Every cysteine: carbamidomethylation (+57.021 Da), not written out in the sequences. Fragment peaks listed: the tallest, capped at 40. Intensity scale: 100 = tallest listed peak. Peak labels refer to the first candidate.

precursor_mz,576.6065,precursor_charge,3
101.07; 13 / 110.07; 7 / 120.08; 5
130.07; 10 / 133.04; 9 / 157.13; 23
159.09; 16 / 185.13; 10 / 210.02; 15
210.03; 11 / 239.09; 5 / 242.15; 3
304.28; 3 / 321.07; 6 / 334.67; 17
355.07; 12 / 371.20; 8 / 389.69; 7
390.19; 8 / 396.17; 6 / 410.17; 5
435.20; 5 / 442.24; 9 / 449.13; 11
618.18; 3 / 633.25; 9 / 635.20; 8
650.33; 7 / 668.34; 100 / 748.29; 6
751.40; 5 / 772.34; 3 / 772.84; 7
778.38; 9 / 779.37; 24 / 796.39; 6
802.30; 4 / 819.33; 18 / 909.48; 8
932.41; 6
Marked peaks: y6 = 668.34; y7-NH3 = 779.37; a2 = 157.13; b6 = 819.33; y6²⁺ = 334.67; immonium W = 159.09; immonium Q = 101.07; internal-CCQ = 449.13; b2 = 185.13; b5 = 633.25; y4 = 442.24; y7-H2O = 778.38; immonium C(cam) = 133.04; y7-NH3²⁺ = 390.19; y8 = 909.48; internal-CCQW = 635.20; y3 = 371.20; y7-H2O²⁺ = 389.69; y6-H2O = 650.33; immonium H = 110.07; y7 = 796.39; b7 = 932.41; internal-CC = 321.07; internal-PEAH = 435.20; b6-NH3 = 802.30; internal-LQ = 242.15; y12²⁺ = 772.34
Hits:
* ALCCQWLQPEAHSK (near certain)
Chemical formula: C74H114N22O22S2; Calculated mass: 1726.7919 Da; Mass error: +3.3 ppm; Explained intensity: 80%; Bond coverage: 7 of 13; Source protein: Zinc finger and SCAN domain-containing protein 22 (ZSCAN22, P10073); Taxon: Homo sapiens; Observed mass: 1726.798 Da; Order not shown by the fragments: A1-L2, C3-Q5, P9-E10, H12-K14

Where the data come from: The sample was taken from Homo sapiens. Experimental condition: strain: U2OS; material: cells; method: Q Exactive HF; fraction: F4. The proteins had been digested by trypsin. Fragmented using HCD.